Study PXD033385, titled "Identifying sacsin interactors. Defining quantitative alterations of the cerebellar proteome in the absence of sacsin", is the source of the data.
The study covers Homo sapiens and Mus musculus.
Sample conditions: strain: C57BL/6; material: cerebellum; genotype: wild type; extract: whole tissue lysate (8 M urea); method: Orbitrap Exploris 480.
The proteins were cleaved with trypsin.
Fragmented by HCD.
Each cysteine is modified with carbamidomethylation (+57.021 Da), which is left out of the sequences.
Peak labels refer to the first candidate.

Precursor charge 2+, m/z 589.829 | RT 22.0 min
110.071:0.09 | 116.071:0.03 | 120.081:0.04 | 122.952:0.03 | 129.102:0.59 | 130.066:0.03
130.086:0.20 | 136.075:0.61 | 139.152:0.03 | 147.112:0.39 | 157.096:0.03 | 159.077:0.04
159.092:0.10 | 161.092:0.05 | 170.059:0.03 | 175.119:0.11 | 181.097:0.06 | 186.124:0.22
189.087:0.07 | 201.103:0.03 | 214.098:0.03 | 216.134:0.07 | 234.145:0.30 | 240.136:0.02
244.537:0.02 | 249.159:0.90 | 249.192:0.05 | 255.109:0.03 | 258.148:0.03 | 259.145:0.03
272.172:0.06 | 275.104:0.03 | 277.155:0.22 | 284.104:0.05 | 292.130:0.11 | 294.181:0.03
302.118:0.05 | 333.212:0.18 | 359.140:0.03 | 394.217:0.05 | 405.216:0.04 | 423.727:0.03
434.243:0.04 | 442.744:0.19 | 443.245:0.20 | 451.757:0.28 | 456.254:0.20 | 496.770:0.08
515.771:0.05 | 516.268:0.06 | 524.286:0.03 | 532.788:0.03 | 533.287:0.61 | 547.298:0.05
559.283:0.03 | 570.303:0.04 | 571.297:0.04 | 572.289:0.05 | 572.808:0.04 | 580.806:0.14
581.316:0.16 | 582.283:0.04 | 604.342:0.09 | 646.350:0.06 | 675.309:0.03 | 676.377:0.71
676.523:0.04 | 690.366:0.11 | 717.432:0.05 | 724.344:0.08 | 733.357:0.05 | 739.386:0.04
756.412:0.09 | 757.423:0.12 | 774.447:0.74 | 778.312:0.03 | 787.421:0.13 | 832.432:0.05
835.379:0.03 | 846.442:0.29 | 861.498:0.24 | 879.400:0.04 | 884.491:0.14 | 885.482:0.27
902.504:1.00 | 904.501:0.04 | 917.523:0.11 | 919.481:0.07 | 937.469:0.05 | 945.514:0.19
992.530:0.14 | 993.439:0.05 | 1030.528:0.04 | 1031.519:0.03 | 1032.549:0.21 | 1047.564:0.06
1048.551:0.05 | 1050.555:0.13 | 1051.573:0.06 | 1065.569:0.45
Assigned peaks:
- 147.112: y1+
- 234.145: y2+
- 333.212: y3+
- 604.342: y5+
- 717.432: y6+
- 774.447: y7+
- 902.504: y8+
- 451.757: y8++
- 1065.569: y9+
- 533.287: y9++
- 277.155: b2+
- 405.216: b3+
- 846.442: b7+
- 423.727: b7++
- 945.514: b8+
- 1032.549: b9+
- 129.102: y1-H2O+
- 130.086: y1-NH3+
- 216.134: y2-H2O+
- 757.423: y7-NH3+
- 884.491: y8-H2O+
- 885.482: y8-NH3+
- 443.245: y8-NH3++
- 1047.564: y9-H2O+
- 1048.551: y9-NH3+
- 524.286: y9-H2O++
- 259.145: b2-H2O+
- 249.159: a2+
- 917.523: a8+
- 581.316: precursor-NH3++
- 292.130: int. YQ
- 136.075: imm Y
Sequences that fit:
  IYQGIRDVSK (0.99)
Formula: C52H87N15O16
Theoretical neutral mass: 1177.6455 Da
Intensity explained: 64%
Backbone bonds with an ion: 8 of 9
Source protein: Serine hydrolase BPHL (Bphl, Q8R164)
Residues: 175-184
Order not fixed by the main ion series: R6-D7